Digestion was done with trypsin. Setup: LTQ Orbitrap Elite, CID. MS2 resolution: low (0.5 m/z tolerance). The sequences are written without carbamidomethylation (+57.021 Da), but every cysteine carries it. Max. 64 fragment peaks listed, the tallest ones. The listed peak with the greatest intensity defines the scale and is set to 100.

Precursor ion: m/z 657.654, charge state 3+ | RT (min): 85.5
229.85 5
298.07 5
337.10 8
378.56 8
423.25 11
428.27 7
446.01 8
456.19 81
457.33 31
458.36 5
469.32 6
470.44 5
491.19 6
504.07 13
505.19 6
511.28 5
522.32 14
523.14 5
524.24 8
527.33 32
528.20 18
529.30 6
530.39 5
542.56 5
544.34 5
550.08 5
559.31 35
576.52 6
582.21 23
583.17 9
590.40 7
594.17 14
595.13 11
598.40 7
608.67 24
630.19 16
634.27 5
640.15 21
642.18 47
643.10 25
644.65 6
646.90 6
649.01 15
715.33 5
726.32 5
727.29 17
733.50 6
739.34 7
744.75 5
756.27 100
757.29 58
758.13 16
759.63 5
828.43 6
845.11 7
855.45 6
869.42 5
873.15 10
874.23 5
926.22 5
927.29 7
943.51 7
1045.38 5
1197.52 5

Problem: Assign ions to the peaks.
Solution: y4 (456.19) | y5 (527.33) | y6 (642.18) | y7 (756.27) | y7(2+) (378.56) | y8 (869.42) | b4 (423.25) | b5 (522.32) | b7 (726.32) | b8 (873.15) | b10 (1045.38) | y7-17 (739.34) | b5-18 (504.07) | b12(2+) or y18-18(3+) (608.67) | y4 iso1 (457.33) | b5-18 iso1 (505.19) | y6 iso1 (643.10) | y7 iso1 (757.29) | b8 iso1 (874.23)

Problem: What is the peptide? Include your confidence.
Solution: EGHVVGFM(ox)GDGINDAPALR
Estimated confidence: almost certain